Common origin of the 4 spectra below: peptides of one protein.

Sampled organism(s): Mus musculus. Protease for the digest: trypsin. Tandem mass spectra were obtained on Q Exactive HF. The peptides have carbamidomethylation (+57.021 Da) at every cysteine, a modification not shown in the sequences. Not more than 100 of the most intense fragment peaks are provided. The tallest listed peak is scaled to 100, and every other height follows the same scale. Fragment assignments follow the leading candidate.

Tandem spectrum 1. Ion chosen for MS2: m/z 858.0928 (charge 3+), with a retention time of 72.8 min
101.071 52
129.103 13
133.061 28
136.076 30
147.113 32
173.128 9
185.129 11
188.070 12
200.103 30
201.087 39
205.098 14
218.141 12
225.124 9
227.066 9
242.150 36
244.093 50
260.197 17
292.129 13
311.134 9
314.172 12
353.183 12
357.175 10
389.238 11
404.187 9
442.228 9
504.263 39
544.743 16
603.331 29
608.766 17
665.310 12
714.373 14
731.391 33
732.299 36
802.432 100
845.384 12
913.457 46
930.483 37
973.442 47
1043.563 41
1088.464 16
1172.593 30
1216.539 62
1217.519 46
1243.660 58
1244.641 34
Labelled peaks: 802.432 -> y7, 1216.539 -> b11, 1243.660 -> y11, 101.071 -> imm(Q), 244.093 -> internal QD, 973.442 -> b9, 913.457 -> y8-NH3, 1043.563 -> y9, 504.263 -> y4, 201.087 -> internal AE, 930.483 -> y8, 242.150 -> internal LQ, 732.299 -> b7, 731.391 -> y6, 147.113 -> y1, 1172.593 -> y10, 200.103 -> internal QA, 603.331 -> y5, 260.197 -> y2, 1088.464 -> b10, 714.373 -> y6-NH3, 129.103 -> y1-H2O, 845.384 -> b8, 389.238 -> y3, 185.129 -> internal IA, 357.175 -> internal DLQ, 442.228 -> internal QIAE
Peptide call: LDGETTDLQDQIAELQAQVDELK
Certainty: 99%

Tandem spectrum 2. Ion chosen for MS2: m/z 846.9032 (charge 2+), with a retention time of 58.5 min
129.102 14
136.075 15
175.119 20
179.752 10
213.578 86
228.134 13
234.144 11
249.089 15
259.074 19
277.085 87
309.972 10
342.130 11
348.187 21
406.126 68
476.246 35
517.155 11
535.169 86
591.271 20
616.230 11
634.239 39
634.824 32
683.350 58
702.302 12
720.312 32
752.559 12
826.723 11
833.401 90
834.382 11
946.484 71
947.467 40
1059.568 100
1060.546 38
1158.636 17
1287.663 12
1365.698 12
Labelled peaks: 1059.568 -> y9, 833.401 -> y7, 277.085 -> b2, 535.169 -> b4, 946.484 -> y8, 406.126 -> b3, 634.239 -> b5, 476.246 -> y4, 720.312 -> y6, 348.187 -> y3, 591.271 -> y5, 259.074 -> b2-H2O, 1158.636 -> y10, 249.089 -> a2, 129.102 -> y1-H2O, 702.302 -> y6-H2O, 1287.663 -> y11, 517.155 -> b4-H2O, 616.230 -> b5-H2O, 342.130 -> b3-CH4SO, 234.144 -> y2
Peptide call: M[+15.9949]EEEVLLLEDQNSK
Certainty: 99%

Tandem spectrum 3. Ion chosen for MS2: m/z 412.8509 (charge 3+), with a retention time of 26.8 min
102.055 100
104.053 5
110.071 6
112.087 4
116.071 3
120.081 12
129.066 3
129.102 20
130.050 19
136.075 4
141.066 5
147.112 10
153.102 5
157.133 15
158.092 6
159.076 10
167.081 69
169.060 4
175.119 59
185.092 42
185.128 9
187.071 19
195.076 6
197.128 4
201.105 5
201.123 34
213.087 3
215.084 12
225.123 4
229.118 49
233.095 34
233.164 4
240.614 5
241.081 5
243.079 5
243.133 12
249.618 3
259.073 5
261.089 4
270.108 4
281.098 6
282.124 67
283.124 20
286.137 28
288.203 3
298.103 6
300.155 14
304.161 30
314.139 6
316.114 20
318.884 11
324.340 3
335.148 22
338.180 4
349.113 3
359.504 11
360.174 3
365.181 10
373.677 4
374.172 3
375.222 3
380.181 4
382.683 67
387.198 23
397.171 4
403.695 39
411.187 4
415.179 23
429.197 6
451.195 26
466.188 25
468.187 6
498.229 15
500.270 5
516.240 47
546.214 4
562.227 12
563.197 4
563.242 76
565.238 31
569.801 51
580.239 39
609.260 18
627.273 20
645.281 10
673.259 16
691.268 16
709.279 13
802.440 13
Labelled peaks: 102.055 -> imm(E), 175.119 -> y1, 229.118 -> b2, 516.240 -> y4-CH4SO, 580.239 -> y4, 201.123 -> a2, 304.161 -> y2, 286.137 -> b3, 451.195 -> y3, 387.198 -> y3-CH4SO, 415.179 -> b4, 316.114 -> internal EGE, 691.268 -> y5-H2O, 300.155 -> internal GEL, 709.279 -> y5, 562.227 -> y4-H2O, 645.281 -> y5-CH4SO, 429.197 -> internal EGEL, 158.092 -> y1-NH3, 298.103 -> internal EGE-H2O, 104.053 -> imm(M), 112.087 -> imm(R-NH3), 397.171 -> b4-H2O
Peptide call: VEGELEEM[+15.9949]ER
Certainty: 99%

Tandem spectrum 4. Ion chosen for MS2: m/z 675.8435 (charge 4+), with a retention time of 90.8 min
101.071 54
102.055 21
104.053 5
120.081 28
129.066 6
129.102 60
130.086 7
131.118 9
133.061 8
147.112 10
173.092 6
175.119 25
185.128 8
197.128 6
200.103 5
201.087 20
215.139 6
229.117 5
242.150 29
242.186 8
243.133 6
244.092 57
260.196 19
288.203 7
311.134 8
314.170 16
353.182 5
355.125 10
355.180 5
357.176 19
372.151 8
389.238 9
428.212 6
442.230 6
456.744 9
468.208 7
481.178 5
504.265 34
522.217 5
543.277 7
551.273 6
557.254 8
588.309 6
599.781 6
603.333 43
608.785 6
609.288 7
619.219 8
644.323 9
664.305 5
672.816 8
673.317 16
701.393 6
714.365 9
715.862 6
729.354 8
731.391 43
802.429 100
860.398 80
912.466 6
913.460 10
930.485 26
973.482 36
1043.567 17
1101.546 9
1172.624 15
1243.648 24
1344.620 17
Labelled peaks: 802.429 -> y7, 860.398 -> b8, 129.102 -> y1-H2O, 244.092 -> internal QD, 101.071 -> imm(Q), 731.391 -> y6, 603.333 -> y5, 973.482 -> b9, 504.265 -> y4, 242.150 -> internal LQ, 930.485 -> y8, 1243.648 -> y11, 102.055 -> imm(E), 201.087 -> internal AE, 357.176 -> internal DLQ, 260.196 -> y2, 1043.567 -> y9, 1344.620 -> b12, 314.170 -> internal IAE, 913.460 -> y8-NH3, 147.112 -> y1, 456.744 -> y8-H2O^2, 389.238 -> y3, 1101.546 -> b10, 644.323 -> b6, 714.365 -> y6-NH3, 185.128 -> internal IA, 242.186 -> b2, 372.151 -> internal QDQ, 729.354 -> b13^2, 672.816 -> b12^2, 130.086 -> y1-NH3, 543.277 -> b5, 609.288 -> b11^2+i, 428.212 -> internal DQIA, 173.092 -> internal AE-CO, 599.781 -> b11-H2O^2, 551.273 -> b10^2, 243.133 -> internal EL, 215.139 -> internal EL-CO, 442.230 -> internal QIAE, 608.785 -> b11^2, 664.305 -> b12-NH3^2, 200.103 -> internal QA, 229.117 -> internal LD
Peptide call: KLDGETTDLQDQIAELQAQVDELK
Certainty: 99%

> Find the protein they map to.
Myosin-10 (Myh10, Q61879).